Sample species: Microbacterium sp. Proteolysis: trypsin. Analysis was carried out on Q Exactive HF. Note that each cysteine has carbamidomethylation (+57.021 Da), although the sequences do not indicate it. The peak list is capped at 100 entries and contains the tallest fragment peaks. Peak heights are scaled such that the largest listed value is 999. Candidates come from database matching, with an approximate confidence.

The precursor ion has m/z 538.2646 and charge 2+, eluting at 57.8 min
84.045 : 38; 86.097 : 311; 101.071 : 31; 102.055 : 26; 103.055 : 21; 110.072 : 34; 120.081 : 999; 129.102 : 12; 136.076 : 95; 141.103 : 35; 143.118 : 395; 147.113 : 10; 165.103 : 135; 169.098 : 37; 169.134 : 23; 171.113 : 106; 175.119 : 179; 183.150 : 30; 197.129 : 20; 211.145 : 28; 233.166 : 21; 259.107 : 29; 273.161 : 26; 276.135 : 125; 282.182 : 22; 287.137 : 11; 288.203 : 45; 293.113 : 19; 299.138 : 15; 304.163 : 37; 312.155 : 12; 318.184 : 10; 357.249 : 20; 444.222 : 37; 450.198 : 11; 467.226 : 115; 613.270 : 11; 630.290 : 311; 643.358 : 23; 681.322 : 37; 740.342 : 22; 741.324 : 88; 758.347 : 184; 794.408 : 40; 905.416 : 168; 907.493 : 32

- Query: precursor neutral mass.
  Applying (m/z − 1.00728) × 2 yields 1074.515 Da.

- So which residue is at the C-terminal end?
  That is arginine (R).

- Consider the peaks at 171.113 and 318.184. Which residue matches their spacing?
  The interval measures 147.071 and matches phenylalanine (F), residue mass 147.068.

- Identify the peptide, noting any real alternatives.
  * GLFQYYER, 0.99

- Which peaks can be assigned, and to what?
  y1 at 175.119, y2 at 304.163, y3 at 467.226, y4 at 630.290, y5 at 758.347, y6 at 905.416, b2 at 171.113, b3 at 318.184, y2-NH3 at 287.137, y3-NH3 at 450.198, y5-H2O at 740.342, y5-NH3 at 741.324, a2 at 143.118, internal FQ at 276.135, internal YE at 293.113, Imm-E-H2O at 84.045, Imm-L/I at 86.097, Imm-Q at 101.071, Imm-E at 102.055, Imm-F at 120.081, Imm-Y at 136.076